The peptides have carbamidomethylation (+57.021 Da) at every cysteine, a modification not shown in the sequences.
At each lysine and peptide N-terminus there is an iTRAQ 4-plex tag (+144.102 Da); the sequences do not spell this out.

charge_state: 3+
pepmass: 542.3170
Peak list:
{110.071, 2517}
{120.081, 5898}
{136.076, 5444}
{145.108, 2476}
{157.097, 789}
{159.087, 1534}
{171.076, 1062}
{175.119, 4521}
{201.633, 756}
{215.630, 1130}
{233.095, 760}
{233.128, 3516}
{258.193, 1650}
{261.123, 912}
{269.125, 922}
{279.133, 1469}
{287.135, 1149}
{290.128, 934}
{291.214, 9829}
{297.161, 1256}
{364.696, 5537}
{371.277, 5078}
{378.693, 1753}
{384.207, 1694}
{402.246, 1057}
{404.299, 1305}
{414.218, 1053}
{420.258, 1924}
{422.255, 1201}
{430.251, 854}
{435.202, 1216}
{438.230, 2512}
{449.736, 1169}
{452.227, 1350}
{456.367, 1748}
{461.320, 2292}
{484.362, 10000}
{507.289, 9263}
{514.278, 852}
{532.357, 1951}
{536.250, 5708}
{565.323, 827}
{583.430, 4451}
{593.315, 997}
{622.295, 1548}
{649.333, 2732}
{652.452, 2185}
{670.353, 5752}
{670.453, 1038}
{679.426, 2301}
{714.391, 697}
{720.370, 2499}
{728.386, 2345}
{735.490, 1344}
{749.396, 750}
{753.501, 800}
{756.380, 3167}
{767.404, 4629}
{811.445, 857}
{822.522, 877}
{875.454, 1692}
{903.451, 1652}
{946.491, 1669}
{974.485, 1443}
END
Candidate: LLIVSTSPYSEK [0.99]
Elemental formula: C69[13C]6H125N15[15N]2O22
Error: -2.2 ppm
Explained intensity: 47%
Bonds covered: 9 of 11
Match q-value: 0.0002
Protein match: RuvB-like 2 (Ruvbl2, Q9WTM5)
Taxon: Mus musculus
Precursor neutral mass: 1623.929 Da
What each peak is:
291.214	y1+ +K
420.258	y2+ +E
507.289	y3+ +S
670.353	y4+ +Y
767.404	y5+ +P
384.207	y5++
258.193	b1+ +L
371.277	b2+ +L
484.362	b3+ +I
583.430	b4+ +V
402.246	y2-H2O+
749.396	y5-H2O+
652.452	b5-H2O+
753.501	b6-H2O+
456.367	a3+
233.128	internal PY-CO
261.123	internal PY
136.076	immonium Y
145.108	whole tag

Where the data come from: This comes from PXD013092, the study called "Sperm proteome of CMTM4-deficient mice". Material from Mus musculus was analysed. Conditions of this sample: material: sperm; itraq mix: Cmtm4 knockout and wild type. The protease here was trypsin. Measured on Q Exactive.